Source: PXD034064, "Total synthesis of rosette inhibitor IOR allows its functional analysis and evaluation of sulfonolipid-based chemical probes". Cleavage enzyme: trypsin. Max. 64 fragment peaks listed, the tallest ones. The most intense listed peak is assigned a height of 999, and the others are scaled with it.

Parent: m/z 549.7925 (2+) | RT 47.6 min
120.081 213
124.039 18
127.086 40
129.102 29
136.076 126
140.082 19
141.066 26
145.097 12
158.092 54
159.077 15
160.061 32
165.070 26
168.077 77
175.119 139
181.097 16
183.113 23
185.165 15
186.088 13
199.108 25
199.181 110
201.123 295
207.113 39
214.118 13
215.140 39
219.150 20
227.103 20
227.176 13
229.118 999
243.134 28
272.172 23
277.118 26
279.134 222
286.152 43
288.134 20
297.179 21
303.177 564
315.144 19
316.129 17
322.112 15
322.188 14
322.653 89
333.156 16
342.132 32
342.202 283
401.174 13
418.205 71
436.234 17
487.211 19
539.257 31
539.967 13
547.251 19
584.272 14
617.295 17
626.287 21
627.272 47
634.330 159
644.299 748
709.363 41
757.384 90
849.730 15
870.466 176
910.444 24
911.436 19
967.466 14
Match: VELIPEDQR, firm, 99%
Bonds covered: 7 of 8; Protein's organism: Salpingoeca rosetta; Order not shown by the fragments: V1-E2
Peak labels: 229.12 is b2+, 644.30 is y5+, 303.18 is y2+, 201.12 is a2+, 342.20 is b3+, 870.47 is y7+, 175.12 is y1+, 199.18 is internal LI-CO, 757.38 is y6+, 322.65 is y5++, 418.21 is y3+, 158.09 is y1-NH3+, 627.27 is y5-NH3+, 286.15 is y2-NH3+, 215.14 is internal EL-CO, 342.13 is internal PED, 243.13 is internal EL, 199.11 is internal PE-CO, 626.29 is y5-H2O+, 227.10 is internal PE, 547.25 is y4+, 227.18 is internal LI, 401.17 is y3-NH3+
Another precursor seems to contribute: QGFEPTNFR (2+, m/z 548.26): 186.09 is b2+, 322.19 is y2+, 333.16 is b3+, 634.33 is y5+, 910.44 is y7+, 967.47 is y8+